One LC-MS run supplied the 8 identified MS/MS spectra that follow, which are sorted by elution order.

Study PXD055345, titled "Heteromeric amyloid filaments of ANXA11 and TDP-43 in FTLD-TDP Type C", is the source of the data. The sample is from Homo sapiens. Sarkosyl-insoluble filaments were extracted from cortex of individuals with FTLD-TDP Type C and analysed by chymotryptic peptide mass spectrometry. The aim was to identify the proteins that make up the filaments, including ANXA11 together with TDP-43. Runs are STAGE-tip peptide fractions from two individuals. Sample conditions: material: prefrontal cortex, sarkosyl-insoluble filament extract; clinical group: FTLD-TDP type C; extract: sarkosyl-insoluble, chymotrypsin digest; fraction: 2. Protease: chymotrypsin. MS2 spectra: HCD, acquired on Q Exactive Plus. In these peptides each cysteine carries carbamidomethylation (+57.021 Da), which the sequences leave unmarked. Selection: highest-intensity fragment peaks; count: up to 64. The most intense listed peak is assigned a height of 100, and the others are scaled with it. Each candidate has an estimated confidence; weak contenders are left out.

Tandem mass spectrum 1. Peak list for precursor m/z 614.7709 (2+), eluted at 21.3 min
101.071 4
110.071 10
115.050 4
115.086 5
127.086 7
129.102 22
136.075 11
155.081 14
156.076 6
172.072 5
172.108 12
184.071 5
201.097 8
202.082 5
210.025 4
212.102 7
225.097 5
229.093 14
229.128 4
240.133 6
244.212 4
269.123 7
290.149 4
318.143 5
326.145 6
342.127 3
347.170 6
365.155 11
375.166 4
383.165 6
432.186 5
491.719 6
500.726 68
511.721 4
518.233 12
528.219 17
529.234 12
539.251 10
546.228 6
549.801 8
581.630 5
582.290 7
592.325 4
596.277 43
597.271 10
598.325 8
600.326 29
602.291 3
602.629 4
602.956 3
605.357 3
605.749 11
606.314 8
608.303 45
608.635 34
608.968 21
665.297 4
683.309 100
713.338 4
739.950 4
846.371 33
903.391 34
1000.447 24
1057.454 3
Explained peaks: 539.25 -> y5; 596.28 -> y6 +G; 683.31 -> y7 +S; 846.37 -> y8 +Y; 903.39 -> y9 +G; 1000.45 -> y10 +P; 500.73 -> y10++; 1057.45 -> y11 +G; 529.23 -> y11++; 115.05 -> b2 +GG; 172.07 -> b3 +G; 229.09 -> b4 +G; 326.15 -> b5 +P; 383.17 -> b6 +G; 546.23 -> b7 +Y; 665.30 -> y7-H2O; 491.72 -> y10-H2O++; 365.16 -> b6-H2O; 528.22 -> b7-H2O; 201.10 -> a4; 518.23 -> a7; 127.09 -> int(GP-CO); 155.08 -> int(GP); 184.07 -> int(SGG-H2O); 202.08 -> int(SGG); 212.10 -> int(GGP); 269.12 -> int(GGGP); 318.14 -> int(PGY); 375.17 -> int(GPGY); 136.08 -> imm Y
Best candidate: GGGGPGYSGGSRGY
Match confidence: 0.99
Calculated monoisotopic mass: 1227.5269 Da | Precursor mass error: +0.3 ppm | Observed mass: 1227.527 Da

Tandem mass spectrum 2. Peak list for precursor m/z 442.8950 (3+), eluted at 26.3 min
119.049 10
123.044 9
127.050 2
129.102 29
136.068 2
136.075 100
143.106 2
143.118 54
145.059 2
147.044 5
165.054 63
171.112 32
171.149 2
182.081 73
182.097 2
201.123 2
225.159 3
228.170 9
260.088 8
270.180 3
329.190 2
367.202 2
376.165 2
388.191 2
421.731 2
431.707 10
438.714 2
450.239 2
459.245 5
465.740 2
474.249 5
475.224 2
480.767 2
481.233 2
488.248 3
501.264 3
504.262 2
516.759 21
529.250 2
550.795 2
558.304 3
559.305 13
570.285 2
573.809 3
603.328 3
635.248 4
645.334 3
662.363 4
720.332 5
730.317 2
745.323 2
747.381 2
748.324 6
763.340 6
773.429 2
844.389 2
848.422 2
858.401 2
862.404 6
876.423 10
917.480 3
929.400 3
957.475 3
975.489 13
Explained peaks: 182.08 -> y1 +Y; 929.40 -> y8; 529.25 -> y9++ +K; 171.11 -> b2 +AV; 270.18 -> b3 +V; 558.30 -> b5 +KC; 645.33 -> b6 +S; 773.43 -> b7 +K; 917.48 -> b9 +SG; 459.25 -> b9++; 516.76 -> b10++ +D; 421.73 -> b8-H2O++; 450.24 -> b9-H2O++; 143.12 -> a2; 127.05 -> int(SG-H2O); 145.06 -> int(SG); 228.17 -> int(VK); 260.09 -> int(SGD); 376.17 -> int(KCS); 136.08 -> imm Y
Best candidate: AVVKCSKSGDLY
Match confidence: 0.99
Calculated monoisotopic mass: 1325.6649 Da | Precursor mass error: -1.3 ppm | Observed mass: 1325.663 Da

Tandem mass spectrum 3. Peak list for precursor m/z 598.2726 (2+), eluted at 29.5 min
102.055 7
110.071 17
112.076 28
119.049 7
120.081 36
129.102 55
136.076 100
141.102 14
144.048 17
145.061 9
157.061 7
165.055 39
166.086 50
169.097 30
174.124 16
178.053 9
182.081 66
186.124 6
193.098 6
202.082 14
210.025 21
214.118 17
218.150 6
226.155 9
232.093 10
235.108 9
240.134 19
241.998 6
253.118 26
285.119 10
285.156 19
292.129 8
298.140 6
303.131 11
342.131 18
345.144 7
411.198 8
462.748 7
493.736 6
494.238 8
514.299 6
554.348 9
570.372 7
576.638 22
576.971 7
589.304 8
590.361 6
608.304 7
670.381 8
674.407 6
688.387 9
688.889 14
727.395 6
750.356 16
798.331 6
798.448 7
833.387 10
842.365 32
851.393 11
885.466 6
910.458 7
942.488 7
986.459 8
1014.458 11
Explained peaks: 182.08 -> y1 +Y; 345.14 -> y2 +Y; 798.33 -> y7; 214.12 -> b2 +VN; 851.39 -> b9; 1014.46 -> b10 +Y; 833.39 -> b9-H2O; 186.12 -> a2; 986.46 -> a10; 110.07 -> imm H; 136.08 -> imm Y
Best candidate: VNSPHTASGYY
Match confidence: 0.90
Calculated monoisotopic mass: 1194.5306 Da | Precursor mass error: +0.1 ppm | Observed mass: 1194.531 Da

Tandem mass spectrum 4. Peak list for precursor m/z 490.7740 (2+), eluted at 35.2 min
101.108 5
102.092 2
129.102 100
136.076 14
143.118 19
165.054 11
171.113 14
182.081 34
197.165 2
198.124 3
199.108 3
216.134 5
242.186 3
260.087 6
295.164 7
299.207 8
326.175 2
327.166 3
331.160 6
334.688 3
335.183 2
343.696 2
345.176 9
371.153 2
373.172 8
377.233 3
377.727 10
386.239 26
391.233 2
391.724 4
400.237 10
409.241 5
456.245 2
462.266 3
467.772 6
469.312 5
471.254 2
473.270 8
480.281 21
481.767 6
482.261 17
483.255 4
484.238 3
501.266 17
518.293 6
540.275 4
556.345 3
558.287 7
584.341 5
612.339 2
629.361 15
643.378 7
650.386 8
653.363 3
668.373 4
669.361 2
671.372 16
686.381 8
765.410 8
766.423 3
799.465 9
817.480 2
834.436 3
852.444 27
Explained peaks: 182.08 -> y1 +Y; 295.16 -> y2 +L; 480.28 -> y4 +KG; 650.39 -> y6 +GI; 765.41 -> y7 +D; 852.44 -> y8 +S; 216.13 -> b2 +KS; 331.16 -> b3 +D; 501.27 -> b5 +GI; 629.36 -> b6 +K; 686.38 -> b7 +G; 343.70 -> b7++; 799.47 -> b8 +L; 400.24 -> b8++; 834.44 -> y8-H2O; 198.12 -> b2-H2O; 199.11 -> b2-NH3; 371.15 -> b4-NH3; 483.26 -> b5-H2O; 484.24 -> b5-NH3; 612.34 -> b6-NH3; 668.37 -> b7-H2O; 669.36 -> b7-NH3; 334.69 -> b7-H2O++; 335.18 -> b7-NH3++; 391.23 -> b8-H2O++; 391.72 -> b8-NH3++; 101.11 -> a1; 473.27 -> a5; 481.77 -> parent-H2O++; 482.26 -> parent-NH3++; 143.12 -> int(GI-CO); 171.11 -> int(GI); 242.19 -> int(IK); 260.09 -> int(SDG); 299.21 -> int(GIK); 373.17 -> int(SDGI); 136.08 -> imm Y
Best candidate: KSDGIKGLY
Match confidence: 0.99
Calculated monoisotopic mass: 979.5338 Da | Precursor mass error: -0.4 ppm | Observed mass: 979.533 Da

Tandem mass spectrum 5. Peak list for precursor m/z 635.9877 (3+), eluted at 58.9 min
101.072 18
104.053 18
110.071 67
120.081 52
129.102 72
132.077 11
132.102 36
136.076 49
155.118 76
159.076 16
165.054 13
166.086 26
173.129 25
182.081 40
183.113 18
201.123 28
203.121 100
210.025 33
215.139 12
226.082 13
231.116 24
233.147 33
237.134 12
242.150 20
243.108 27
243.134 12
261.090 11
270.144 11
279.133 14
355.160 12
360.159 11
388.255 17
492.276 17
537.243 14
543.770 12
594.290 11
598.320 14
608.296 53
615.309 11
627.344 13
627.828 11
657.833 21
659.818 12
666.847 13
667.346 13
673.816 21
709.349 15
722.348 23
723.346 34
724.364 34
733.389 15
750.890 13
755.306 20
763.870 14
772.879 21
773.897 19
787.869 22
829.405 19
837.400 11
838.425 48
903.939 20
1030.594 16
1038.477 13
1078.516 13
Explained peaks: 132.10 -> y1 +L; 233.15 -> y2 +T; 598.32 -> y5 +HVE; 666.85 -> y11++; 724.36 -> y12++ +D; 773.90 -> y13++ +V; 838.43 -> y14++ +E; 903.94 -> y15++ +M; 231.12 -> b2 +VM; 360.16 -> b3 +E; 723.35 -> b12++; 772.88 -> b13++ +V; 837.40 -> b14++ +E; 215.14 -> y2-H2O; 657.83 -> y11-H2O++; 829.41 -> y14-H2O++; 763.87 -> b13-H2O++; 203.12 -> a2; 101.07 -> imm Q; 104.05 -> imm M; 110.07 -> imm H; 667.35 -> y11++ isotope
Best candidate: VMEVDHDRQVVHVETL
Match confidence: 0.99
Calculated monoisotopic mass: 1904.9414 Da | Precursor mass error: -0.1 ppm | Observed mass: 1904.941 Da

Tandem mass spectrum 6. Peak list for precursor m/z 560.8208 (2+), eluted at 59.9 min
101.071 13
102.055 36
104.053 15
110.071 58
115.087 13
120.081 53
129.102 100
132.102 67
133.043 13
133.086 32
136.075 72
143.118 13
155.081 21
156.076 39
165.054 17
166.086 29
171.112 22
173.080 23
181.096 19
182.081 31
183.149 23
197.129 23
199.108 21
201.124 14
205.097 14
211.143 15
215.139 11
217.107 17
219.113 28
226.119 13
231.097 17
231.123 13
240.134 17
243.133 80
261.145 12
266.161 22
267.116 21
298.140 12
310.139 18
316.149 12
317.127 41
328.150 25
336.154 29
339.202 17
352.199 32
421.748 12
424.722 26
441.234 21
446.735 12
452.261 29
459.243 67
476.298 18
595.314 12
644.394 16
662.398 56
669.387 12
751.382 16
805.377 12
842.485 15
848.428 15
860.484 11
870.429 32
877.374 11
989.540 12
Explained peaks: 132.10 -> y1 +L; 261.15 -> y2 +E; 459.24 -> y4 +PT; 669.39 -> y6 +PL; 266.16 -> b2 +KH; 452.26 -> b4 +SV; 662.40 -> b6 +PL; 989.54 -> b9 +PTE; 243.13 -> y2-H2O; 441.23 -> y4-H2O; 644.39 -> b6-H2O; 842.49 -> b8-H2O; 421.75 -> b8-H2O++; 310.14 -> int(PTE-H2O); 328.15 -> int(PTE); 102.06 -> imm E; 110.07 -> imm H
Best candidate: KHSVPLPTEL
Match confidence: 0.99
Calculated monoisotopic mass: 1119.6288 Da | Precursor mass error: -1.6 ppm | Observed mass: 1119.627 Da

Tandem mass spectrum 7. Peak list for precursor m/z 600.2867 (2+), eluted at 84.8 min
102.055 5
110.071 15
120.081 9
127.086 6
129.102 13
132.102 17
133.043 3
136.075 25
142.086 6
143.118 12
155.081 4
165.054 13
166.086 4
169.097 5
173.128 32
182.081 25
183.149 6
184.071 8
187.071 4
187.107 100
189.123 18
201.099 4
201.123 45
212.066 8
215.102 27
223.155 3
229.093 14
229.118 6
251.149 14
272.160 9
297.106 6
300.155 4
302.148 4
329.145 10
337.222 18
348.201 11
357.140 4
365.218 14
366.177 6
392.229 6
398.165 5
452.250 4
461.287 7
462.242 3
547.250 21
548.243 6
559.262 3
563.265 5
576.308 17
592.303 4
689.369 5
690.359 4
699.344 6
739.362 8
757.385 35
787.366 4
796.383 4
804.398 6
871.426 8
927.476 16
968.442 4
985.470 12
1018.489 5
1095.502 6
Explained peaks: 182.08 -> y1 +Y; 297.11 -> y2 +D; 547.25 -> y4 +HL; 757.39 -> y6 +PL; 871.43 -> y7 +N; 985.47 -> y8 +N; 215.10 -> b2 +DV; 329.15 -> b3 +N; 1018.49 -> b9; 968.44 -> y8-NH3; 187.11 -> a2; 348.20 -> int(PLH); 366.18 -> int(HLD); 461.29 -> int(PLHL); 462.24 -> int(NPLH); 576.31 -> int(PLHLD); 110.07 -> imm H; 136.08 -> imm Y
Best candidate: DVNNPLHLDY
Match confidence: 0.99
Calculated monoisotopic mass: 1198.5619 Da | Precursor mass error: -2.5 ppm | Observed mass: 1198.559 Da

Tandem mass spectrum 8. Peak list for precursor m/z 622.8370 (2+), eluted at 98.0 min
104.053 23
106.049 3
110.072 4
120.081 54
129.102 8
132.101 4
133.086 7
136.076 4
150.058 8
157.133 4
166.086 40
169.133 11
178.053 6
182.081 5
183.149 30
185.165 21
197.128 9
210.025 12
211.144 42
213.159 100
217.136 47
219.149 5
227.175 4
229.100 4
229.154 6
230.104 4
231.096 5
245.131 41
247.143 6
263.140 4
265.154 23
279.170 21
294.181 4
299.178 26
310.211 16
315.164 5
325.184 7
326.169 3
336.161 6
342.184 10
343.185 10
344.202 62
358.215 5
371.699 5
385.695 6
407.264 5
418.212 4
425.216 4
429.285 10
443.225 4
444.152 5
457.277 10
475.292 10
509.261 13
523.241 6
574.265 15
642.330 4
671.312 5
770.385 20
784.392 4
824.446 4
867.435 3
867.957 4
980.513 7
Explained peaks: 166.09 -> y1 +F; 265.15 -> y2 +V; 475.29 -> y4 +PI; 574.27 -> b6; 671.31 -> b7 +P; 770.39 -> b8 +V; 867.44 -> b9 +P; 980.51 -> b10 +I; 247.14 -> y2-H2O; 457.28 -> y4-H2O; 294.18 -> int(PVP); 310.21 -> int(VPI); 315.16 -> int(SGGL); 325.18 -> int(QPV); 407.26 -> int(PVPI); 104.05 -> imm M; 120.08 -> imm F
Best candidate: MSGGLQPVPIVF
Match confidence: 0.99
Calculated monoisotopic mass: 1243.6635 Da | Precursor mass error: -3.2 ppm | Observed mass: 1243.659 Da